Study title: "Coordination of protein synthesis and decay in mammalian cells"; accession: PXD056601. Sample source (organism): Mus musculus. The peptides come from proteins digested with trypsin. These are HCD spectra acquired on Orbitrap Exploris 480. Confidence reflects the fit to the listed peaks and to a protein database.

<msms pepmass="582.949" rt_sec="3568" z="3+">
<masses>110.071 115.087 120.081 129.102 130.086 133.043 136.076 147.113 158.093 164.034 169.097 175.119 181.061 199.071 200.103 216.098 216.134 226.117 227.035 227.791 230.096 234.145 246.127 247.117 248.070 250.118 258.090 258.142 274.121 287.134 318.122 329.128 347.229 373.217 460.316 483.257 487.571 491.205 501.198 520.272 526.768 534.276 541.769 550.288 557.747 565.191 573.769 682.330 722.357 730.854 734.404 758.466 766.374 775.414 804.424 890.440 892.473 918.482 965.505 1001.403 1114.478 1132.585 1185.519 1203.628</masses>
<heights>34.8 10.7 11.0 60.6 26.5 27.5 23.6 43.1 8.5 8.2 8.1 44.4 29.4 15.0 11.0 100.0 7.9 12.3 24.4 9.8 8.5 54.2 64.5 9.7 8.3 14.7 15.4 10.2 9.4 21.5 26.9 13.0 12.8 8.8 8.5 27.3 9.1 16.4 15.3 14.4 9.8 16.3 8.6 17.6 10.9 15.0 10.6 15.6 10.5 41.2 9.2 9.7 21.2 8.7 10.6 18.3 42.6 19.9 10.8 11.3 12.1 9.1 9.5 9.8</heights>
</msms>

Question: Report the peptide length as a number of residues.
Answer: Length: 16 residues.

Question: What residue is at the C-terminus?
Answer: K (lysine).

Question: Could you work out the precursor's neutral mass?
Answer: 1745.825 Da, where the mass equals 3 times (m/z − 1.00728).

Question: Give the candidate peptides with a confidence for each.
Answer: SQAPC(+57.02)ANKDEADLISK - very strong, 99%

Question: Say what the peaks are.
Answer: y1 (147.113), y2 (234.145), y3 (347.229), y4 (460.316), y7 (775.414), y8 (890.440), y10 (1132.585), y11 (1203.628), y12^2+ (682.330), y13^2+ (730.854), y13^3+ (487.571), y14^2+ (766.374), b2 (216.098), b3 (287.134), y1-H2O (129.102), y1-NH3 (130.086), y2-H2O (216.134), b2-NH3 (199.071), int APC(+57.02) (329.128), immonium C(cam) (133.043)